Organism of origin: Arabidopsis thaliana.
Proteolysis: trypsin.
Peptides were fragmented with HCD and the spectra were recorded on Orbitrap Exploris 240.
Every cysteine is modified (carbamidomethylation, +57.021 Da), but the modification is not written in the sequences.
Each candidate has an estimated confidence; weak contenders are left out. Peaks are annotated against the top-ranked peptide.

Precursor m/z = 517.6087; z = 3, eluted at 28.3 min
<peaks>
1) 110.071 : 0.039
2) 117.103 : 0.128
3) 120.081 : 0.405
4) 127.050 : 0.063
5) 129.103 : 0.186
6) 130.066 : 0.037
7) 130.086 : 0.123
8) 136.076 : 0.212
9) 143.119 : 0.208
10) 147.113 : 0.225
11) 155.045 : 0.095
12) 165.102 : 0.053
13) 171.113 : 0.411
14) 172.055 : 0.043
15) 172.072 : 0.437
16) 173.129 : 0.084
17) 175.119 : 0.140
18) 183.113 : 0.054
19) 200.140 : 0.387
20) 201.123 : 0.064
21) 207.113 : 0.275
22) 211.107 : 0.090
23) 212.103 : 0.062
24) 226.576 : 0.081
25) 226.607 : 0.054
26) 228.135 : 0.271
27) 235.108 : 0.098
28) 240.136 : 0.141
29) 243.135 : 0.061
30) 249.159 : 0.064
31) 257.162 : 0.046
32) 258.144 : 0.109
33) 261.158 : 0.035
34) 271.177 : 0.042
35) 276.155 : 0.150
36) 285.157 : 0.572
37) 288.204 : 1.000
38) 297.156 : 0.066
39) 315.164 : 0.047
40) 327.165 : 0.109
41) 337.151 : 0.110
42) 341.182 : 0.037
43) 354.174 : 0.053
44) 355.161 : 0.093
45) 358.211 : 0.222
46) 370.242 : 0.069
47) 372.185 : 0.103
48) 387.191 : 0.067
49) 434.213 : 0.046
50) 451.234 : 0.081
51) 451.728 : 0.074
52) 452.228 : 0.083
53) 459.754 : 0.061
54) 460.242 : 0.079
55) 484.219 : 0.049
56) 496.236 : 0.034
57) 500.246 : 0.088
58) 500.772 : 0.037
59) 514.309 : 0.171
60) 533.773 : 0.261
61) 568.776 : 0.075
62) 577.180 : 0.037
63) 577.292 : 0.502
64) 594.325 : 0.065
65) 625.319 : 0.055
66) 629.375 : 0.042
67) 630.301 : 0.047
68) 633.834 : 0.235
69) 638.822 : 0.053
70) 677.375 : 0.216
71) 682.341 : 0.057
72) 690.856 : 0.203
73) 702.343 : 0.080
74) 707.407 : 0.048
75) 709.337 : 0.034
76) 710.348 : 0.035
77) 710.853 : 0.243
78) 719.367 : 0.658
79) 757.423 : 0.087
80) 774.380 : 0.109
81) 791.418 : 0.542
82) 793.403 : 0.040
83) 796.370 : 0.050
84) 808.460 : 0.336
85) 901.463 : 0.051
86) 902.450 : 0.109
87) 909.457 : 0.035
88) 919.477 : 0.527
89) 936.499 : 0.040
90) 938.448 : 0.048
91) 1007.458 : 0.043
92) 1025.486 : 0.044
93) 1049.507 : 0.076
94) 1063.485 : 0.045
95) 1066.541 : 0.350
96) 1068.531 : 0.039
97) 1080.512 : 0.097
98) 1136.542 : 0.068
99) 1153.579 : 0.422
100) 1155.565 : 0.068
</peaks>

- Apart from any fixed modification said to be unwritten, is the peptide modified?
  No, there is none to report.

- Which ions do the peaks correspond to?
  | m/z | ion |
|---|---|
| 147.113 | y(1)+ |
| 261.158 | y(2)+ |
| 358.211 | y(3)+ |
| 514.309 | y(4)+ |
| 677.375 | y(5)+ |
| 791.418 | y(6)+ |
| 919.477 | y(7)+ |
| 460.242 | y(7)++ |
| 1066.541 | y(8)+ |
| 533.773 | y(8)++ |
| 1153.579 | y(9)+ |
| 577.292 | y(9)++ |
| 633.834 | y(10)++ |
| 690.856 | y(11)++ |
| 719.367 | y(12)++ |
| 171.113 | b(2)+ |
| 285.157 | b(3)+ |
| 129.103 | y(1)-H2O+ |
| 130.086 | y(1)-NH3+ |
| 341.182 | y(3)-NH3+ |
| 902.450 | y(7)-NH3+ |
| 451.728 | y(7)-NH3++ |
| 1136.542 | y(9)-NH3+ |
| 568.776 | y(9)-NH3++ |
| 625.319 | y(10)-NH3++ |
| 682.341 | y(11)-NH3++ |
| 710.853 | y(12)-NH3++ |
| 143.119 | a(2)+ |
| 257.162 | a(3)+ |
| 172.072 | internal GN |
| 173.129 | internal LS-CO |
| 183.113 | internal LS-H2O |
| 200.140 | internal NL-CO |
| 201.123 | internal LS |
| 207.113 | internal SF-CO |
| 212.103 | internal PN |
| 228.135 | internal NL |
| 235.108 | internal SF |
| 434.213 | internal NYR |
| 120.081 | imm. F |
| 136.076 | imm. Y |
| 452.228 | y(7)-NH3++ iso1 |

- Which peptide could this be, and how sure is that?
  {"IGNLSFQNYRPNK": 0.99}

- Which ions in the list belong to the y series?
  y1, y2, y3, y4, y5, y6, y7, y8, y9, y10, y11 and y12.

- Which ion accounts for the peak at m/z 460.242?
  What appears at m/z 460.242 is y(7)++, namely the last 7 residues (QNYRPNK), charge 2+.

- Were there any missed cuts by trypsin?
  There are none.

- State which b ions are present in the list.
  b2 and b3.